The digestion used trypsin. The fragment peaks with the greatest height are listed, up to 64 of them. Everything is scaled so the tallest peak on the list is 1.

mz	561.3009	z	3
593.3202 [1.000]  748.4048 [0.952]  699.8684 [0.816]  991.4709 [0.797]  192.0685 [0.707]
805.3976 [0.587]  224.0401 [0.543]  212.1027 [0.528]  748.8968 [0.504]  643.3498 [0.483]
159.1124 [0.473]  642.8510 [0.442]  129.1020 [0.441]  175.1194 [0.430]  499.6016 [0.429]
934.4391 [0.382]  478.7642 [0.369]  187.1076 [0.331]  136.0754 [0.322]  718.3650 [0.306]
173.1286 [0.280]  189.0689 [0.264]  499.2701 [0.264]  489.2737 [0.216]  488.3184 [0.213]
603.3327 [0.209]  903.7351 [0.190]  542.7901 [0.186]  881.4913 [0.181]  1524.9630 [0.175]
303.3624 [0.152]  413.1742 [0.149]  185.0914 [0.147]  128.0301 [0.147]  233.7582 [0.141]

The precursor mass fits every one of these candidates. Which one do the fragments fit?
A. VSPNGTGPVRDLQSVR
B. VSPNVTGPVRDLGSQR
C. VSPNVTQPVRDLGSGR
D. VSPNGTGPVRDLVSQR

Candidate C. In terms of matched b and y ions, the counts are 6 for A, 7 for B, 9 for C and 6 for D.

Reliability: 99%
Interpreted peaks:
159.1124 → a2
175.1194 → y1
187.1076 → b2
478.7642 → y9^2
489.2737 → y5
499.2701 → y14^3
499.6016 → y14^3 13C
542.7901 → y10^2
593.3202 → y11^2
642.8510 → y12^2
643.3498 → y12^2 13C
699.8684 → y13^2
748.4048 → y14^2
Likely also present: MGESDDSILR, 2+, precursor 561.76. Ions: b2 189.0689, y4 488.3184, y6 718.3650, y7 805.3976, y8 934.4391